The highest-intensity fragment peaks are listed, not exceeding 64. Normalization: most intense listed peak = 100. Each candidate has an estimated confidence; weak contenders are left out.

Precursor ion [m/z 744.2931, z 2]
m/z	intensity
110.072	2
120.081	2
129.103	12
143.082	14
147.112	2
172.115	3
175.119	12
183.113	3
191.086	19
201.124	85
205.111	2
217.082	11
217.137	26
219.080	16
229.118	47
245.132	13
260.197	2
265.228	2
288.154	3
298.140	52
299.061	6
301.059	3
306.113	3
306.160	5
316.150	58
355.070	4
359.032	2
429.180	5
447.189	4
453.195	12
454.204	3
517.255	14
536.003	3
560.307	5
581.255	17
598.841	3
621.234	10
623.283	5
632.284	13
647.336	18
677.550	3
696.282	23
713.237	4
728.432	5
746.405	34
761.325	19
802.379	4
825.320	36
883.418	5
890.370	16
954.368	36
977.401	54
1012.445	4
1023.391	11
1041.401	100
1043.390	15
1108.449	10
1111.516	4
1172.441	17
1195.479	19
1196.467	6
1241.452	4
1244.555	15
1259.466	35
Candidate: DLSMSEEDQM(ox)MR, probability 95%
Modified residues: oxidation on M10 | Molecular formula: C56H94N16O25S3 | Calculated mass: 1486.5738 Da | Precursor mass error: -1.5 ppm | Intensity explained: 76% | Precursor neutral mass: 1486.572 Da | Residues the ladder does not order: D1-L2
Fragment matches:
110.072	2	?
120.081	2	?
129.103	12	?
143.082	14	?
147.112	2	?
172.115	3	?
175.119	12	y1
183.113	3	?
191.086	19	int SM-CO
201.124	85	a2
205.111	2	?
217.082	11	int SE
217.137	26	?
219.080	16	int SM
229.118	47	b2
245.132	13	?
260.197	2	?
265.228	2	?
288.154	3	a3
298.140	52	b3-H2O
299.061	6	?
301.059	3	?
306.113	3	int SMS
306.160	5	y2
316.150	58	b3
355.070	4	?
359.032	2	?
429.180	5	b4-H2O
447.189	4	b4
453.195	12	y3
454.204	3	?
517.255	14	y4-CH4SO
536.003	3	?
560.307	5	?
581.255	17	y4
598.841	3	?
621.234	10	y10-H2O^2+
623.283	5	?
632.284	13	y5-CH4SO
647.336	18	?
677.550	3	?
696.282	23	y5
713.237	4	?
728.432	5	?
746.405	34	?
761.325	19	y6-CH4SO
802.379	4	?
825.320	36	y6
883.418	5	?
890.370	16	y7-CH4SO
954.368	36	y7
977.401	54	y8-CH4SO
1012.445	4	?
1023.391	11	y8-H2O
1041.401	100	y8
1043.390	15	?
1108.449	10	?
1111.516	4	?
1172.441	17	y9
1195.479	19	y10-CH4SO
1196.467	6	?
1241.452	4	y10-H2O
1244.555	15	?
1259.466	35	y10

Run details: Source organism: Homo sapiens. The sample was digested using trypsin. The method of fragmentation was HCD.